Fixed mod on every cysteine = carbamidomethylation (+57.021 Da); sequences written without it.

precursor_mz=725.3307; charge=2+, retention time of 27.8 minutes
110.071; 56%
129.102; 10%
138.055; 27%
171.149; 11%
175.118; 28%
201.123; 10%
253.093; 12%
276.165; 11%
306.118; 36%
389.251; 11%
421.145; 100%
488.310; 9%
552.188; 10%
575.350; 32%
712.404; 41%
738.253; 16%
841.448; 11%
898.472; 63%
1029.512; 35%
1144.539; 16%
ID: (-17.03)-QGHDMGEHSVITR
Confidence: 0.99
Formula: C59H92N20O21S; Precursor mass error: +0.1 ppm; Stretches of unproven order: Q1-H3, S9-V10
Fragment assignments: 110.071 H immonium, 175.118 y1, 253.093 internal-HD, 276.165 y2, 306.118 b3, 389.251 y3, 421.145 b4, 552.188 b5, 575.350 y5, 712.404 y6, 738.253 b7, 841.448 y7, 898.472 y8, 1029.512 y9, 1144.539 y10

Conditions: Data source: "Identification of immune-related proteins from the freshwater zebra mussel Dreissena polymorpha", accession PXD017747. The sample is from Dreissena polymorpha. Proteins were proteolysed with trypsin. MS/MS acquired on Q Exactive HF.